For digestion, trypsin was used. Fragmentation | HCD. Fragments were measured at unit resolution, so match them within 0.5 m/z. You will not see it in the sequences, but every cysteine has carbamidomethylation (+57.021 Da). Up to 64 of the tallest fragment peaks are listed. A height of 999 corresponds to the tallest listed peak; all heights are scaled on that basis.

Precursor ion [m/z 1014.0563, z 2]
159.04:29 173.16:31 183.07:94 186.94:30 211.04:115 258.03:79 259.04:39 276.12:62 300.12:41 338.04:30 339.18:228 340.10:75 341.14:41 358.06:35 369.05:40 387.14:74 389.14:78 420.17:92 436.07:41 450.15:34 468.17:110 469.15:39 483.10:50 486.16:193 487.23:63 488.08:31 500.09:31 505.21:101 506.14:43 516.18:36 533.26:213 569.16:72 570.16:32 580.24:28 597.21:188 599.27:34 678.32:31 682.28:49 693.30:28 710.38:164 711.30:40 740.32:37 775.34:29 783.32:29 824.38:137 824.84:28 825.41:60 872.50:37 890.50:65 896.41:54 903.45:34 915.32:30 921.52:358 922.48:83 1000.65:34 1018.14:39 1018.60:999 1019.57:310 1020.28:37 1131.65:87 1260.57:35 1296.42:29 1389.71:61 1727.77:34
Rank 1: DAIPLQEELPPPQLPLEK
Estimated probability: 99%
Calculated monoisotopic mass: 2026.0987 Da
Error: -0.3 ppm
Explained intensity: 57%
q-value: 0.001
Neutral mass: 2026.098 Da
Marked peaks:
ion	m/z
a2	159.04
b2	186.94
y2-18	258.03
y2	276.12
b3	300.12
y3	389.14
y4-18	468.17
y4	486.16
y4 isotope	487.23
y5	599.27
y6-17	710.38
y6-17 isotope	711.30
y7	824.38
b8	896.41
y8-18	903.45
y8	921.52
y8 isotope	922.48
y9-18	1000.65
y9	1018.60
y9 isotope	1019.57
y10	1131.65
y11	1260.57
y12	1389.71
y15	1727.77